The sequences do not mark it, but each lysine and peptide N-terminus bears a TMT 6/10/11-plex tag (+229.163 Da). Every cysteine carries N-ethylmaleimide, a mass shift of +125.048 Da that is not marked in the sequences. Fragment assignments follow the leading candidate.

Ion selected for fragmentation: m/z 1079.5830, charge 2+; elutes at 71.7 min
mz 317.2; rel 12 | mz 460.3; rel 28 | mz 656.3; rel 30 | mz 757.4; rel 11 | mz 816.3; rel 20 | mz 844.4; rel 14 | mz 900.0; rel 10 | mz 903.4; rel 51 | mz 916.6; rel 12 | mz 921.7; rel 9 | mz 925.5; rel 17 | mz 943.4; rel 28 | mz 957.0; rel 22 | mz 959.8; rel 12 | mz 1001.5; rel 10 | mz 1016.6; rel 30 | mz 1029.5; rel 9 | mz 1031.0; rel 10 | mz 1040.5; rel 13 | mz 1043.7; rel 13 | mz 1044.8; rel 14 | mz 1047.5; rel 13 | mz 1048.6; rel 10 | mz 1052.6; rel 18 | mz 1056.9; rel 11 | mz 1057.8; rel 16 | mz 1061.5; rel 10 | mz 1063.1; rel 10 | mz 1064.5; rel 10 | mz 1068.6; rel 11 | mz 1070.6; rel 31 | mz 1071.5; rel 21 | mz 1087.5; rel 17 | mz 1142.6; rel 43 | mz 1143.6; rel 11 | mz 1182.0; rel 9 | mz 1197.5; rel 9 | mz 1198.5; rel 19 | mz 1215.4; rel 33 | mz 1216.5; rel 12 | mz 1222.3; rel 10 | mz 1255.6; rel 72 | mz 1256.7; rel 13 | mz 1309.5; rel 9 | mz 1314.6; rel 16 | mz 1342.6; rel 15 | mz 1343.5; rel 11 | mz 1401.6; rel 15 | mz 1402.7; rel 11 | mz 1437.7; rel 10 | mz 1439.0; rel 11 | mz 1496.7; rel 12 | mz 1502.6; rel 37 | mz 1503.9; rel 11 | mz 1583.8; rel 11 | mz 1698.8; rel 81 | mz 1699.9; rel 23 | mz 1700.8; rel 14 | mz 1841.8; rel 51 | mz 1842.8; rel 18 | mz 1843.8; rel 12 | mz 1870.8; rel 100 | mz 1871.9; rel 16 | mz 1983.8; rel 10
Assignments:
- y4, 460.3
- y7 +LQD, 816.3
- y8 +S, 903.4
- y9 +I, 1016.6
- y10 +A, 1087.5
- y11 +Q, 1215.4
- y12 +V, 1314.6
- y13 +S, 1401.6
- y14 +T, 1502.6
- y17 +PLE, 1841.8
- y17^2, 921.7
- b1 +S, 317.2
- b4 +PLE, 656.3
- b5 +T, 757.4
- b6 +S, 844.4
- b7 +V, 943.4
- b8 +Q, 1071.5
- b9 +A, 1142.6
- b10 +I, 1255.6
- b11 +S, 1342.6
- b13 +LQ, 1583.8
- b14 +D, 1698.8
- b16 +GD, 1870.8
- y11-18, 1197.5
- y11-17, 1198.5
- b7-18, 925.5
- b12-18, 1437.7
- p-18^2, 1070.6
- b9+i, 1143.6
- y11+i, 1216.5
- b10+i, 1256.7
- b11+i, 1343.5
- y13+i, 1402.7
- b14+i, 1699.9
- y17+i, 1842.8
- b16+i, 1871.9
Proposed peptide: SPLETSVQAISLQDGDLR (high, 99%)
Modifications: only the fixed ones | Theoretical neutral mass: 2157.1480 Da | Mass error: +1.6 ppm | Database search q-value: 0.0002 | Order not fixed by the main ion series: P2-E4, L12-Q13, G15-D16, L17-R18

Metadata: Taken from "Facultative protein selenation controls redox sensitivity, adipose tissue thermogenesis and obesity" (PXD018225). Sampled organism(s): Mus musculus. Digest: trypsin. The spectra come from LTQ Orbitrap Velos, and fragmentation was by CID. The fragment scans are low resolution (about ±0.5 m/z).